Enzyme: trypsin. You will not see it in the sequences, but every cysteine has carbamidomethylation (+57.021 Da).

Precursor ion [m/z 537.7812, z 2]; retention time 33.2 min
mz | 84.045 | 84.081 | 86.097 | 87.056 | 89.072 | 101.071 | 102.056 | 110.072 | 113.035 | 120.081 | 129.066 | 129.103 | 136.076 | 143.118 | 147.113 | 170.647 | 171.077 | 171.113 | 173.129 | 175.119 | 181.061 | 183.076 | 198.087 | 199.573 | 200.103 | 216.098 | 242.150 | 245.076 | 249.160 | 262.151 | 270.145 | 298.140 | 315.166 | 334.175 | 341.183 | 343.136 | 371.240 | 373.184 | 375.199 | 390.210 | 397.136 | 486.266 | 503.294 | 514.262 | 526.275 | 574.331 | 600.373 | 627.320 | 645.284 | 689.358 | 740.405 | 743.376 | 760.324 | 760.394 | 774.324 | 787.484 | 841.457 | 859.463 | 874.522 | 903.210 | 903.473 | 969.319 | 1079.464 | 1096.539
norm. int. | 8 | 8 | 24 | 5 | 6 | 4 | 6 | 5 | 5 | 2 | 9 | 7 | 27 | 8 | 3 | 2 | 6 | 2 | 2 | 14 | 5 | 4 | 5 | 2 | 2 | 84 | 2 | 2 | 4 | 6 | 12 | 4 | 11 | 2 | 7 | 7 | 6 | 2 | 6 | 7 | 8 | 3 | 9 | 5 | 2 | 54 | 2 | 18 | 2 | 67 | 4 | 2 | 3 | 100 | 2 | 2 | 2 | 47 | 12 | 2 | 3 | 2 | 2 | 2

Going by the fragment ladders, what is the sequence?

Precursor at m/z 537.7812 and 2+, hence neutral mass 1073.548 Da.

Start at 19.018 (water plus a proton) and follow the y series from the C-terminus:
y1 175.119: +156.101 = R
y2 262.151: +87.032 = S
y3 390.210: +128.059 = Q
y4 503.294: +113.084 = L/I
y5 574.331: +71.037 = A
y6 689.358: +115.027 = D
y7 760.394: +71.036 = A
y8 859.463: +99.069 = V
MH+ exceeds the last y ion by 215.09, corresponding to a gap that may be N + T, or Q + S (this step gives no order)

Reading the b ions from the N-terminus, with a proton (1.007) as the start:
b2 216.098: +215.091 = a gap that may be N + T, or Q + S (this step gives no order)
b3 315.166: +99.068 = V

These singly charged ions give only part of the sequence: [215.091]VADALQSR. I and L are not distinguished.

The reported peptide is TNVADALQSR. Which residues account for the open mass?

TN accounts for the 215.091 gap (calc. 215.091).
Total: 1073.547 Da calculated, 1073.548 Da from the precursor.

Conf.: 0.99
Peak identities: {"175.12": "y(1)", "262.15": "y(2)", "390.21": "y(3)", "503.29": "y(4)", "574.33": "y(5)", "689.36": "y(6)", "760.39": "y(7)", "859.46": "y(8)", "216.10": "b(2)", "315.17": "b(3)", "373.18": "y(3)-NH3", "486.27": "y(4)-NH3", "841.46": "y(8)-H2O", "198.09": "b(2)-H2O", "298.14": "b(3)-NH3", "143.12": "internal-VA-CO", "171.11": "internal-VA", "242.15": "internal-LQ", "84.05": "imm Q-NH3", "86.10": "imm L/I", "87.06": "imm N", "101.07": "imm Q"}